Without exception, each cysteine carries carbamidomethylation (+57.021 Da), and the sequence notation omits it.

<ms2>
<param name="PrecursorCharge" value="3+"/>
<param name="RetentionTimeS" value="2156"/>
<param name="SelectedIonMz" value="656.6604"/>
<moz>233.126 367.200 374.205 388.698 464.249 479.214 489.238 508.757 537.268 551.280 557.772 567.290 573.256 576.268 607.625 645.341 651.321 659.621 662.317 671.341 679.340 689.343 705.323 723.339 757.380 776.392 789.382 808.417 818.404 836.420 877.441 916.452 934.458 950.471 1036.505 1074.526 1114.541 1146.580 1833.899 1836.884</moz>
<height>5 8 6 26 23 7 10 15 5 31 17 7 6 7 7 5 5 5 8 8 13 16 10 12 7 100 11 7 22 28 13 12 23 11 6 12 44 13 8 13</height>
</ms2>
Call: IPYVESFPTGTPQSPYGK 0.99
Mods: none; Monoisotopic mass: 1966.9676 Da; Precursor mass error: -4.2 ppm; Backbone bonds with an ion: 10 of 17; Source protein: UDP-glucose 4-epimerase (galE, P09147); Protein positions: 134-151
Marked peaks: y3 at 367.20; b3 at 374.21; y7(2+) at 388.70; y4 at 464.25; int. YVES at 479.21; y5 at 551.28; y11-H2O(2+) at 557.77; int. PYVES at 576.27; y6-NH3 at 662.32; b6-H2O at 671.34; y6 at 679.34; b6 at 689.34; y7 at 776.39; y15-NH3(2+) at 789.38; a7 at 808.42; b7-H2O at 818.40; b7 at 836.42; y8 at 877.44; y9-H2O at 916.45; y9 at 934.46; y11-H2O at 1114.54; y17-H2O at 1836.88

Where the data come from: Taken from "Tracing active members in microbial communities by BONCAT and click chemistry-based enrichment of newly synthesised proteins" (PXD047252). Species listed for the study: Saccharomyces cerevisiae and Escherichia coli str. K-12 substr. W3110. Recorded for this sample: extract: newly synthesised protein eluate (amino acid-blocked streptavidin beads). Proteolysis was carried out with trypsin. The instrument used was Bruker Daltonics timsTOF series.